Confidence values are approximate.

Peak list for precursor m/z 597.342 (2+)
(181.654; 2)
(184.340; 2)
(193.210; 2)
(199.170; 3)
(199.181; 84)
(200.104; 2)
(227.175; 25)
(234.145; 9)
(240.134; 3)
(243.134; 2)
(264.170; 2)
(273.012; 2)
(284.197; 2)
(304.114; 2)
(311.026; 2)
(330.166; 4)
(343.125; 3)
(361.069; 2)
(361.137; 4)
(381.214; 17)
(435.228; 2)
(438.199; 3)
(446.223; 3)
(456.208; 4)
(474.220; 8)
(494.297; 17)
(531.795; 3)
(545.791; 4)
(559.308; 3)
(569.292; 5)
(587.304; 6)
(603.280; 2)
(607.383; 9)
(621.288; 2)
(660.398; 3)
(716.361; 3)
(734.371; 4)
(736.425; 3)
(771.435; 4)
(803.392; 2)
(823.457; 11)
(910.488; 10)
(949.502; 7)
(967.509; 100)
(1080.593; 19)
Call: LLGSSEILFSK, probability 99%
Formula: C55H92N12O17; Monoisotopic mass: 1192.6703 Da; Bond coverage: 9 of 10; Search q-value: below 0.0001; Residues whose order the peaks leave open: S10-K11
Peak annotations: 199.181 is a2+ | 227.175 is b2+ | 234.145 is y2+ | 243.134 is internal EI | 284.197 is b3+ | 304.114 is internal SSE | 330.166 is internal SEI | 361.137 is internal GSSE | 381.214 is y3+ | 494.297 is y4+ | 531.795 is y10-H2O++ | 559.308 is a6+ | 569.292 is b6-H2O+ | 587.304 is b6+ | 607.383 is y5+ | 736.425 is y6+ | 823.457 is y7+ | 910.488 is y8+ | 949.502 is y9-H2O+ | 967.509 is y9+ | 1080.593 is y10+

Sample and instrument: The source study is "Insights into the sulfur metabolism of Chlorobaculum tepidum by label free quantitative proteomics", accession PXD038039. Derived from Chlorobaculum tepidum TLS. Label-free proteomics of the green sulfur bacterium Chlorobaculum tepidum at different metabolic states: sulfur production (10 h), start (20 h) and end (40 h) of sulfur consumption after incubation. Whole cell lysates and purified extracellular sulfur globules were analysed. Conditions of this sample: material: whole cell lysate; time: 40 hours post incubation. Proteins were digested with trypsin. Peptide fragmentation: HCD.